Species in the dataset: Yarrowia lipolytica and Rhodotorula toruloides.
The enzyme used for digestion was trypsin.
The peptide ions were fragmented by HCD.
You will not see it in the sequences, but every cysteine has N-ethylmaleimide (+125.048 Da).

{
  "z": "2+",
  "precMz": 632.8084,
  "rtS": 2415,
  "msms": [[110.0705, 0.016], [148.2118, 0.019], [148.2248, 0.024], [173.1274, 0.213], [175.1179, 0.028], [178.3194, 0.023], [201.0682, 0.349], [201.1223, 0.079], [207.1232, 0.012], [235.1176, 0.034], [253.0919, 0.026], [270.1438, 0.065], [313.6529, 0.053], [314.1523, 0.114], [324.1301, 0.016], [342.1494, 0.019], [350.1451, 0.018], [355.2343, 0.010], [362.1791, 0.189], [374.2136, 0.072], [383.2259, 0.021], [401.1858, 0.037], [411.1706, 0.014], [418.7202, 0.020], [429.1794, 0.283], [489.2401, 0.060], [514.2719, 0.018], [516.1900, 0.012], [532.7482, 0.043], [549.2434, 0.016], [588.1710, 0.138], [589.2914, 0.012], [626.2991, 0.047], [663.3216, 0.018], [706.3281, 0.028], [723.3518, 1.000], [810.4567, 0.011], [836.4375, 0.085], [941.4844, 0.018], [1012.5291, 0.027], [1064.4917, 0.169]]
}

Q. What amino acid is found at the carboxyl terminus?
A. Arginine (R).

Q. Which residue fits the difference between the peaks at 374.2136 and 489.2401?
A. The difference is 115.0265, which corresponds to aspartate (D), residue mass 115.0269.

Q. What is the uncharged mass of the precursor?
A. In daltons, 1263.602, from (m/z − 1.00728) × 2.

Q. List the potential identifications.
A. {"SLCIPHDQAR": 0.99}

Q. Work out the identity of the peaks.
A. 723.3518: y6; 429.1794: b3; 173.1274: a2; 362.1791: y6++; 1064.4917: y8; 314.1523: LC-CO internal; 836.4375: y7; 201.1223: b2; 374.2136: y3; 489.2401: y4; 313.6529: y5++; 626.2991: y5; 532.7482: y8++; 401.1858: a3; 235.1176: PH internal; 175.1179: y1; 706.3281: y6-NH3; 253.0919: HD internal; 418.7202: y7++; 342.1494: LC internal; 350.1451: PHD internal; 110.0705: imm H; 549.2434: PHDQA internal; 411.1706: b3-H2O; 207.1232: PH-CO internal; 589.2914: y9++